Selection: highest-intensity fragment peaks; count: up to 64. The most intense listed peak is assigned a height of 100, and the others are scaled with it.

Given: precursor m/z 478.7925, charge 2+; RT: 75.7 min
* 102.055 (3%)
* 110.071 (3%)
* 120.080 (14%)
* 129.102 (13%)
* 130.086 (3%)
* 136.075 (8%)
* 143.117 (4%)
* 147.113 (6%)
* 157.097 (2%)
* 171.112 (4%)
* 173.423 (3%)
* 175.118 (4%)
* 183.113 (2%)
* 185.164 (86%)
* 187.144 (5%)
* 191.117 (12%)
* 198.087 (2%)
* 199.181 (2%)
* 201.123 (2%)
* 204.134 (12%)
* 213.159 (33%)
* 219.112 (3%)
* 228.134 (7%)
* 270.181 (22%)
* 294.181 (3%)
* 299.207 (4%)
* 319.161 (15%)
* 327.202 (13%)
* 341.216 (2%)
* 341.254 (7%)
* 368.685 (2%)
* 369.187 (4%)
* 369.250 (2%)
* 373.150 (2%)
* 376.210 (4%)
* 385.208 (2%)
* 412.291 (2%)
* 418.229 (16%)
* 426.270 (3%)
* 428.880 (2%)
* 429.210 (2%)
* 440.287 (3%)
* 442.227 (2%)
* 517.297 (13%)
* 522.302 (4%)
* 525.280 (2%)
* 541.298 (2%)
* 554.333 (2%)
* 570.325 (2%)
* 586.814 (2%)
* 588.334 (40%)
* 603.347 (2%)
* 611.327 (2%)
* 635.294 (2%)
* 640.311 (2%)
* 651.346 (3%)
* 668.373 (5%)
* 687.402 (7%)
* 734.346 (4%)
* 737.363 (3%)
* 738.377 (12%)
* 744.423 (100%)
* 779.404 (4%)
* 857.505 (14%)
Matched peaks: 147.113 y1+ +K, 204.134 y2+ +G, 319.161 y3+ +D, 418.229 y4+ +V, 517.297 y5+ +V, 588.334 y6+ +A, 687.402 y7+ +V, 744.423 y8+ +G, 857.505 y9+ +L, 213.159 b2+ +VL, 270.181 b3+ +G, 369.250 b4+ +V, 440.287 b5+ +A, 129.102 y1-H2O+, 130.086 y1-NH3+, 570.325 y6-H2O+, 185.164 a2+, 341.254 a4+, 412.291 a5+, 143.117 int(LG-CO), 157.097 int(GV), 171.112 int(LG), 228.134 int(GVA), 327.202 int(GVAV), 341.216 int(LGVA), 385.208 int(AVVD)
Candidate: VLGVAVVDGK (99%)
Modified residues: none
Molecular formula: C43H77N11O13
Calculated mass: 955.5702 Da
Error: +0.2 ppm
Share of listed intensity explained: 75%
Bonds covered: 9 of 9
Taxon: Enterocloster hominis
Precursor neutral mass: 955.570 Da
Residues the ladder does not order: none

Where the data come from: Conditions of this sample: material: cell lysate; treatment: vehicle (DMSO); time: 4 h. The digesting enzyme was trypsin. Instrument = Orbitrap Fusion.